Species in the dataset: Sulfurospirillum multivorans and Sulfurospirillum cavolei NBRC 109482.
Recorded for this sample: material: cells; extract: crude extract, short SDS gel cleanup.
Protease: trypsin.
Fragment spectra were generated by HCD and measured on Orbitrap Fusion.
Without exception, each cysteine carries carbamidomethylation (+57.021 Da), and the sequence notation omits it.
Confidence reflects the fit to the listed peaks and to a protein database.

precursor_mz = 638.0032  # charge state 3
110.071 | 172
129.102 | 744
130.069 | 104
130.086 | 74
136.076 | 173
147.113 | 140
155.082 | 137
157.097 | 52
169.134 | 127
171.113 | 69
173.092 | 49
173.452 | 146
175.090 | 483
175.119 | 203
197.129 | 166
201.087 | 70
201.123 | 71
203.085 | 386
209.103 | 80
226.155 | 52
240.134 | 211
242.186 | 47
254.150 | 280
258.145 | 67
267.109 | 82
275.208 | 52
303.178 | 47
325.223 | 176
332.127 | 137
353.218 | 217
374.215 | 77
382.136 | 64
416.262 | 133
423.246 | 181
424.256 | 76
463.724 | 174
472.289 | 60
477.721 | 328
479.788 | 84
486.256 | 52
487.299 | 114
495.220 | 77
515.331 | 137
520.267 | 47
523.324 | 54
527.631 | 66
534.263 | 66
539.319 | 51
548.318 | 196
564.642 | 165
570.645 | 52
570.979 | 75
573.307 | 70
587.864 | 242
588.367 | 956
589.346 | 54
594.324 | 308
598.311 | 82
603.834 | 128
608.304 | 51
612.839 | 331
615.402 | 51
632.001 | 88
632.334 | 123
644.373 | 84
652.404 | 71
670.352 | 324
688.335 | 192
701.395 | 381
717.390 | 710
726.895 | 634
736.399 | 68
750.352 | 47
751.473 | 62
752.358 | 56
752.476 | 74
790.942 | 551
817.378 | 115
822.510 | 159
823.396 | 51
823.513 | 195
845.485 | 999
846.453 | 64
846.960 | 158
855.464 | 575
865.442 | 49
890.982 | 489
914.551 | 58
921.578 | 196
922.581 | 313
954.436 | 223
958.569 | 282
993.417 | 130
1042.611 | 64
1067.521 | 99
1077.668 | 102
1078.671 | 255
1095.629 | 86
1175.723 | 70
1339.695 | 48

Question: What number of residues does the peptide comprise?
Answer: Length: 16 residues.

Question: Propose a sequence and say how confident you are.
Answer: MAEKLDEHIKETLQAR (0.99)

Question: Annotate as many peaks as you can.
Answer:
  110.071 imm. H
  173.092 internal AE-CO
  175.090 a2+
  175.119 y1+
  201.087 internal AE
  203.085 b2+
  240.134 internal EK-H2O
  242.186 internal KL
  258.145 internal EK
  267.109 internal EH
  332.127 b3+
  374.215 y3+
  382.136 internal DEH
  423.246 y7++
  477.721 b8++
  479.788 y8++
  486.256 internal EKLD
  487.299 y4+
  495.220 internal LDEH
  527.631 y13+++
  534.263 b9++
  548.318 y9++
  570.645 y14+++
  570.979 y14+++ isotope
  573.307 b5+
  594.324 y15+++
  598.311 b10++
  603.834 y10-H2O++
  612.839 y10++
  632.001 precursor-H2O+++
  632.334 precursor-NH3+++
  670.352 y11++
  688.335 b6+
  717.390 y6+
  726.895 y12++
  790.942 y13++
  817.378 b7+
  845.485 y7+
  846.453 y14-H2O++
  855.464 y14++
  890.982 y15++
  954.436 b8+
  958.569 y8+
  1067.521 b9+
  1095.629 y9+
  1339.695 y11+